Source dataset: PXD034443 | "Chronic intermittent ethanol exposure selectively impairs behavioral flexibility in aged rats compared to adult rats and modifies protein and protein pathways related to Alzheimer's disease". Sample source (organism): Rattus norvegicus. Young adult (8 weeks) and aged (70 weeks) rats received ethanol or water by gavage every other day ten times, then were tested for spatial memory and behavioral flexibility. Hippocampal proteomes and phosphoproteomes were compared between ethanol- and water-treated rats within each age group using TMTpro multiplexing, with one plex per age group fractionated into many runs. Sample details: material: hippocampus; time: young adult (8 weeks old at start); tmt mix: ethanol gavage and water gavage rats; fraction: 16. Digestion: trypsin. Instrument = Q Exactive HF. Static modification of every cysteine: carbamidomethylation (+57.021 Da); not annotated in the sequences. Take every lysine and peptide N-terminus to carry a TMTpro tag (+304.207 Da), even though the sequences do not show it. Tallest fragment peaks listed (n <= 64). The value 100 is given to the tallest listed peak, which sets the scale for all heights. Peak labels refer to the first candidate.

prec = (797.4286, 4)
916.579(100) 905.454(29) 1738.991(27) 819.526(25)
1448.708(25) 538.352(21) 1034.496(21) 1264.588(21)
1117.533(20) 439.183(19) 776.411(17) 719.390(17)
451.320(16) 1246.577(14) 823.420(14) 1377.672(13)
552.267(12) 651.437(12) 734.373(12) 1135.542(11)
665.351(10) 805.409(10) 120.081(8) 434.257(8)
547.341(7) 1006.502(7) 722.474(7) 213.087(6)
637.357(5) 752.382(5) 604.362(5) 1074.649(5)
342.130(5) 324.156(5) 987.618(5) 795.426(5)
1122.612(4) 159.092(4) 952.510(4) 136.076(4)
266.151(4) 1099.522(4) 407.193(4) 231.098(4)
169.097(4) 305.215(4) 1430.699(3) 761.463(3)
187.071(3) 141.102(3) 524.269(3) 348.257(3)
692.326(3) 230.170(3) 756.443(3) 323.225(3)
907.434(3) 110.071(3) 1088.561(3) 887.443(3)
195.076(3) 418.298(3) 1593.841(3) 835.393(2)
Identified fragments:
m/z 451.320: y1
m/z 538.352: y2
m/z 651.437: y3
m/z 722.474: y4
m/z 819.526: y5
m/z 916.579: y6
m/z 987.618: y7
m/z 1074.649: y8
m/z 1738.991: y14
m/z 434.257: b1
m/z 547.341: b2
m/z 604.362: b3
m/z 719.390: b4
m/z 776.411: b5
m/z 905.454: b6
m/z 1034.496: b7
m/z 1135.542: b8
m/z 1264.588: b9
m/z 1377.672: b10
m/z 1448.708: b11
m/z 887.443: b6-H2O
m/z 1117.533: b8-H2O
m/z 1246.577: b9-H2O
m/z 1430.699: b11-H2O
m/z 1006.502: a7
m/z 1593.841: precursor^2
m/z 141.102: int. AP-CO
m/z 169.097: int. AP
m/z 187.071: int. GE
m/z 213.087: int. ET-H2O
m/z 231.098: int. ET
m/z 266.151: int. APP
m/z 324.156: int. PPE
m/z 342.130: int. PED
m/z 439.183: int. PPED
m/z 552.267: int. PPEDL
m/z 665.351: int. PPEDLL
m/z 305.215: whole tag
Candidate sequences:
1) ELGDGEETELAPPEDLLSAPPALSK 99%
Molecular formula: C128[13C]14H230N28[15N]4O49
Theoretical neutral mass: 3185.6841 Da
Precursor mass error: +0.4 ppm
Matched intensity: 81%
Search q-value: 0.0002
From protein: Reticulophagy regulator 2 (Retreg2, Q3MHU5)
Location: 351-375